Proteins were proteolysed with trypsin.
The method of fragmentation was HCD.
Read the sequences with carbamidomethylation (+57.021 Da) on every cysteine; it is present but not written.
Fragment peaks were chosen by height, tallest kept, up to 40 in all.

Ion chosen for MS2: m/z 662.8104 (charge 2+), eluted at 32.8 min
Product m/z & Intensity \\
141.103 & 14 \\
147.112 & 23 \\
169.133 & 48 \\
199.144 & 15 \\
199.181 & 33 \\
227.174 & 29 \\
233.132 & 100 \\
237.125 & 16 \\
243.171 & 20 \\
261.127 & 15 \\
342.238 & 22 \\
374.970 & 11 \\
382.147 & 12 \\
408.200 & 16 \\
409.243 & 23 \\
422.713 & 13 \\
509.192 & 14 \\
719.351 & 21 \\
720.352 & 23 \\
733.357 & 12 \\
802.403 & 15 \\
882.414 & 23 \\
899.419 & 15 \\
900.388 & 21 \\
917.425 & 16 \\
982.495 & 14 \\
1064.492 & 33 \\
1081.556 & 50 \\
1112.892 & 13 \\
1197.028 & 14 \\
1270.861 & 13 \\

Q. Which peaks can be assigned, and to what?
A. 147.112 -> y_1 +K, 409.243 -> y_3 +YV, 802.403 -> y_6 +TYE, 917.425 -> y_7 +D, 1064.492 -> y_8 +F, 261.127 -> b_2 +M[Oxidation]L, 408.200 -> b_3 +F, 899.419 -> y_7-H2O, 900.388 -> y_7-NH3, 233.132 -> a_2

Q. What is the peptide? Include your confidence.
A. {"M[Oxidation]LFDTYEYVK": "very high"}

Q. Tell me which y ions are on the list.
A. y1, y3, y6, y7 and y8.

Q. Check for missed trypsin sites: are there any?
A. Missed sites: 0.

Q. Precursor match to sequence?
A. That is an error of +0.4 ppm, since the calculated m/z is 662.8101.

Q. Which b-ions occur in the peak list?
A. b2 and b3.